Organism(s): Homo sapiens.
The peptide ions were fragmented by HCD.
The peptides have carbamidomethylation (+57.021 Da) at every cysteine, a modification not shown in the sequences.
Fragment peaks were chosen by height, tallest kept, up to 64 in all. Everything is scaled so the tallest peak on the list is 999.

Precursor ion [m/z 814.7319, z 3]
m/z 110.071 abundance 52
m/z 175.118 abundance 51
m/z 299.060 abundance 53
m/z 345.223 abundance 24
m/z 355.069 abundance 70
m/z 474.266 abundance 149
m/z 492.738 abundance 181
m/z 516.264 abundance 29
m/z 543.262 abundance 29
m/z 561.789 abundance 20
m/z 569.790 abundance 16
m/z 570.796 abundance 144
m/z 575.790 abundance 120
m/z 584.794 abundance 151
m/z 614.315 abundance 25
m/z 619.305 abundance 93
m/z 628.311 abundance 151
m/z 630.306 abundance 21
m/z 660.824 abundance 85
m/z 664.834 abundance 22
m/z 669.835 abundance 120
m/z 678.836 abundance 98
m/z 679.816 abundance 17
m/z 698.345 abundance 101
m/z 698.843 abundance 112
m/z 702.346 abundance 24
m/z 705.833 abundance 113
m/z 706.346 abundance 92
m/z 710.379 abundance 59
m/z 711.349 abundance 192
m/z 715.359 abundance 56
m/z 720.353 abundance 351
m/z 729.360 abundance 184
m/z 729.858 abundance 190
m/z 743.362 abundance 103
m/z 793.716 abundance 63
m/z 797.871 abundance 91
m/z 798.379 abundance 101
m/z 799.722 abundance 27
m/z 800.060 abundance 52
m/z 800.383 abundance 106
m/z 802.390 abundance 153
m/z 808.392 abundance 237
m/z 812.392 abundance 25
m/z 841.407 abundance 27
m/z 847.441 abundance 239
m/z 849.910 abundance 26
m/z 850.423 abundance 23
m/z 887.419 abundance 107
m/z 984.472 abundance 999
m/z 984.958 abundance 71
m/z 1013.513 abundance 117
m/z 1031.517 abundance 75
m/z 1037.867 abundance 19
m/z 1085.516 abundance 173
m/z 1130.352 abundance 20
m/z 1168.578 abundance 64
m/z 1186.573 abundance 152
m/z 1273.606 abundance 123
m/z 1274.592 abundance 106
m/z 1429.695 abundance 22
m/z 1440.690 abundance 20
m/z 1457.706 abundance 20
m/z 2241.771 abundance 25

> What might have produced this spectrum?
[Acetyl]-IPTGSGRHPSHSTTPSGPGDEVAR (near certain, 99%)

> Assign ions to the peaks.
- 110.071: imm. H
- 175.118: y1
- 345.223: y3
- 474.266: y4
- 492.738: y10++
- 543.262: y11++
- 628.311: y6-H2O
- 705.833: y14++
- 729.858: b14++
- 743.362: y7
- 797.871: y16++
- 798.379: y16++ iso1
- 800.383: y8
- 841.407: b17-H2O++
- 887.419: y9
- 984.472: y10
- 984.958: b20++
- 1085.516: y11
- 1186.573: y12
- 1273.606: y13
- 1440.690: b14-H2O

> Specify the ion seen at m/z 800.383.
The annotation at m/z 800.383 is y8, which stands for the last 8 residues (GPGDEVAR), charge 1+.

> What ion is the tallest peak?
m/z: 984.472 | Ion: y10 | Description: the last 10 residues (PSGPGDEVAR), charge 1+

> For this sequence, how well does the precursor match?
The m/z should be 814.7301 in theory, so the error is +2.3 ppm.

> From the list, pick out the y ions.
y1, y3, y4, y7, y8, y9, y10, y11, y12, y13, y14 and y16.